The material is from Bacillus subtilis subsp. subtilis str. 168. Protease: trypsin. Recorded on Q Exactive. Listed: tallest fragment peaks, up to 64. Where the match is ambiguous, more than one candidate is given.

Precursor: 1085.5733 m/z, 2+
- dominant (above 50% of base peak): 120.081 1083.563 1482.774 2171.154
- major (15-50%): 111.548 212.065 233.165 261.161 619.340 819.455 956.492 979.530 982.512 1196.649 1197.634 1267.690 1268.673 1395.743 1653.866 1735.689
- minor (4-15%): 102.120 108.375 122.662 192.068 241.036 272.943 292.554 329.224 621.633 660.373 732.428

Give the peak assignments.
y5 at 619.340, y6 +L at 732.428, y7 +S at 819.455, y8 +Y at 982.512, y9 +T at 1083.563, y10 +I at 1196.649, y11 +A at 1267.690, y12 +Q at 1395.743, y13 +S at 1482.774, b2 +FL at 261.161, b10-H2O at 956.492, a2 at 233.165, Imm-F at 120.081

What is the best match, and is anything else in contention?
FLEGAGLSQAITYSLTNEKK
Certainty: very high, 99%

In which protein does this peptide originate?
Phenylalanine--tRNA ligase beta subunit (pheT, P17922), residues 509 to 528.

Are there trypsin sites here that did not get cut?
Yes, 1; the enzyme did not cut after K19.

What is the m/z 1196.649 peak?
Peak m/z 1196.649 -> y10: the last 10 residues (ITYSLTNEKK), charge 1+.